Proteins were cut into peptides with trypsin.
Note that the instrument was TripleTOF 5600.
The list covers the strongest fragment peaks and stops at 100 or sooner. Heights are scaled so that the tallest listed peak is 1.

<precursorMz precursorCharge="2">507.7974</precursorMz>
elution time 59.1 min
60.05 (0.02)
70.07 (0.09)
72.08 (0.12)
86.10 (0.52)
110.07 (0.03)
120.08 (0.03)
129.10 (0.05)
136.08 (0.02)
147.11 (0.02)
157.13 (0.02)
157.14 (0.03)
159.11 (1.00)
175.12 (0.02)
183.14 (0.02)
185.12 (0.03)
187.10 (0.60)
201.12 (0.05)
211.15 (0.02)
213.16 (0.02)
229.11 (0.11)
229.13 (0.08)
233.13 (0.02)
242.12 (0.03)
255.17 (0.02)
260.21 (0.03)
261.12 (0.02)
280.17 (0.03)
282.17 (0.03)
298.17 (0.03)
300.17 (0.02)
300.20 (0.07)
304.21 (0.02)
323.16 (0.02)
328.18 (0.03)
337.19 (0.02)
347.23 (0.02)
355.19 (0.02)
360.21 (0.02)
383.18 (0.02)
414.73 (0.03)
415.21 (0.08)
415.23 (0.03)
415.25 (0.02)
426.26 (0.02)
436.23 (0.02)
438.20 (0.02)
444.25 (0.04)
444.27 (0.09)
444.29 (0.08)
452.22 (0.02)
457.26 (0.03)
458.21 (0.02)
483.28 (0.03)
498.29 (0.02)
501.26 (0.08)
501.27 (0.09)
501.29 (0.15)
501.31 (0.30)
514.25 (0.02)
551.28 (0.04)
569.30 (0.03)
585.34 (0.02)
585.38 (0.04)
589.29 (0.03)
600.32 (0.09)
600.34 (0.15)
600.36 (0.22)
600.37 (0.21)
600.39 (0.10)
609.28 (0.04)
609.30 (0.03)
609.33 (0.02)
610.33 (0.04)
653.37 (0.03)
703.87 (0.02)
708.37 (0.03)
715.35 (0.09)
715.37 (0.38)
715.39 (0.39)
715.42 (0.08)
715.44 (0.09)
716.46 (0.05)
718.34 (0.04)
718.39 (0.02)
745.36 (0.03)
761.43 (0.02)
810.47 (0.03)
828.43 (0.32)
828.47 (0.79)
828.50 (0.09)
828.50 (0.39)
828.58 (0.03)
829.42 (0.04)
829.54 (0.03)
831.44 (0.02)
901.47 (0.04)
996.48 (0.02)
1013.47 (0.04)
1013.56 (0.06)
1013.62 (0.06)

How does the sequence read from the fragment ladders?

The precursor is at m/z 507.7974, its charge is 2+, and its neutral mass is 1013.580 Da.

With water plus a proton (19.018) as the starting point, the y ladder from the C-terminus reads:
y1 147.11: +128.09 = K
y2 260.21: +113.10 = L/I
y3 347.23: +87.02 = S
y4 444.29: +97.06 = P
y5 501.31: +57.02 = G
y6 600.37: +99.06 = V
y7 715.39: +115.02 = D
MH+ exceeds the last y ion by 299.20, corresponding to an unread stretch

b ions in order from the N-terminus, measured from a proton (1.007):
b(n) 187.10: +186.09 = a gap, perhaps W, or S + V
b(n) 300.20: +113.10 = L/I

From these steps alone: <186.09>LDVGPSLK. I and L are not distinguished.

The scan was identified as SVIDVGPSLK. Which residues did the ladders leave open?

186.09 = SV (calculated 186.100)
The peptide's calculated mass is 1013.576 Da.

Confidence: 99%
Identified fragments: 70.07 -> immonium P, 72.08 -> immonium V, 86.10 -> immonium L/I, 129.10 -> y1-H2O, 147.11 -> y1, 159.11 -> a2, 187.10 -> b2, 201.12 -> int SL, 213.16 -> int VI, 242.12 -> int GPS, 260.21 -> y2, 282.17 -> b3-H2O, 300.20 -> b3, 347.23 -> y3, 414.73 -> y8++, 415.21 -> b4, 426.26 -> y4-H2O, 444.29 -> y4, 483.28 -> y5-H2O, 501.31 -> y5, 600.37 -> y6, 715.39 -> y7, 810.47 -> y8-H2O, 828.50 -> y8